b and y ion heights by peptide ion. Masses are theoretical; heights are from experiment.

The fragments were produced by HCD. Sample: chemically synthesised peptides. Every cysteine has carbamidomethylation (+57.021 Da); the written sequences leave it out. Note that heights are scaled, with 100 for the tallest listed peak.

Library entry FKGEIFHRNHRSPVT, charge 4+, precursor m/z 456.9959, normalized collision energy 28
110.0706 (4) (H immonium); 120.0655 (54) (y1); 276.1707 (17) (b2); 368.5321 (4) (y9³⁺)
377.2016 (8) (b9³⁺); 403.2187 (3) (y4); 417.5549 (4) (y10³⁺); 455.2496 (8) (y11³⁺)
462.2347 (7) (b4); 474.9216 (5) (b11³⁺); 483.7650 (13) (y8²⁺); 498.2638 (11) (y12³⁺)
503.9323 (10) (b12³⁺); 517.2709 (86) (y13³⁺); 536.2831 (10) (b13³⁺); 552.2945 (37) (y9²⁺)
559.9692 (100) (y14³⁺); 569.3060 (74) (b14³⁺); 575.3188 (13) (b5); 625.8287 (28) (y10²⁺)
682.3707 (13) (y11²⁺); 775.4028 (9) (y13²⁺); 810.4217 (3) (y7)

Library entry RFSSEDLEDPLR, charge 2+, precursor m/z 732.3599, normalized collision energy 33
175.1190 (17) (y1); 288.2030 (1) (y2); 304.1768 (1) (b2); 385.2558 (100) (y3)
391.2088 (1) (b3); 482.7222 (1) (b8²⁺); 500.2827 (4) (y4); 588.7620 (1) (b10²⁺)
607.2834 (2) (b5); 629.3253 (1) (y5); 722.3104 (18) (b6); 742.4094 (10) (y6)
835.3945 (2) (b7); 857.4363 (2) (y7); 964.4371 (7) (b8); 986.4789 (1) (y8)
1073.5110 (1) (y9); 1079.4640 (67) (b9); 1160.5430 (2) (y10); 1289.6008 (2) (b11)
1307.6113 (3) (y11)

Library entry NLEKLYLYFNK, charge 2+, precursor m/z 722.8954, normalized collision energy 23
147.1128 (33) (y1); 228.1343 (100) (b2); 261.1557 (64) (y2); 357.1768 (59) (b3)
381.2133 (3) (b6²⁺); 408.2242 (59) (y3); 485.2718 (13) (b4); 519.2869 (8) (b8²⁺)
544.8106 (18) (y8²⁺); 571.2875 (59) (y4); 592.8212 (5) (b9²⁺); 598.3559 (60) (b5)
609.3319 (74) (y9²⁺); 649.8426 (3) (b10²⁺); 665.8739 (38) (y10²⁺); 684.3715 (49) (y5)
761.4192 (37) (b6); 847.4349 (92) (y6); 874.5033 (39) (b7); 960.5189 (86) (y7)
1037.5667 (42) (b8); 1088.6139 (68) (y8); 1184.6350 (38) (b9); 1217.6565 (65) (y9)
1298.6780 (16) (b10)

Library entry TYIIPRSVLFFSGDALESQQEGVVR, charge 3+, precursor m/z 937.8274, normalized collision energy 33
175.1190 (44) (y1); 265.1183 (88) (b2); 274.1874 (30) (y2); 373.2558 (6) (y3)
378.2024 (47) (b3); 430.2773 (43) (y4); 491.2864 (9) (b4); 559.3198 (26) (y5)
595.8502 (4) (b10²⁺); 687.3784 (29) (y6); 815.4370 (26) (y7); 834.4432 (4) (b15²⁺)
902.4690 (100) (y8); 930.5407 (10) (b8); 1031.5116 (99) (y9); 1043.6248 (30) (b9)
1144.5957 (40) (y10); 1161.0979 (11) (y21²⁺); 1190.6932 (41) (b10); 1215.6328 (15) (y11)
1217.6399 (11) (y22²⁺); 1274.1819 (7) (y23²⁺); 1330.6598 (7) (y12); 1337.7616 (15) (b11)
1387.6812 (15) (y13); 1424.7937 (6) (b12); 1474.7133 (13) (y14); 1596.8420 (14) (b14)
1667.8792 (5) (b15)

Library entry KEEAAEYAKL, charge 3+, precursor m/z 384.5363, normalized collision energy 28
132.1019 (61) (y1); 258.1448 (22) (b2); 260.1969 (90) (y2); 331.2340 (55) (y3)
387.1874 (26) (b3); 458.2245 (100) (b4); 494.2973 (82) (y4); 529.2617 (82) (b5)
623.3399 (25) (y5); 658.3043 (20) (b6)

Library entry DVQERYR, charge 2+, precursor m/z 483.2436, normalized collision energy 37
175.1190 (54) (y1); 215.1026 (21) (b2); 338.1823 (22) (y2); 376.1959 (16) (y5²⁺)
425.7301 (100) (y6²⁺); 628.3049 (7) (b5); 751.3846 (5) (y5)

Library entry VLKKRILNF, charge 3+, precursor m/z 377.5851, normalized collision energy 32
166.0863 (100) (y1); 213.1598 (27) (b2); 280.1292 (6) (y2); 313.2290 (8) (b5²⁺)
369.7711 (3) (b6²⁺); 426.3131 (25) (b7²⁺); 459.7978 (13) (y7²⁺); 483.3346 (25) (b8²⁺)
516.3398 (12) (y8²⁺); 662.3984 (7) (y5); 790.4934 (27) (y6); 918.5883 (4) (y7)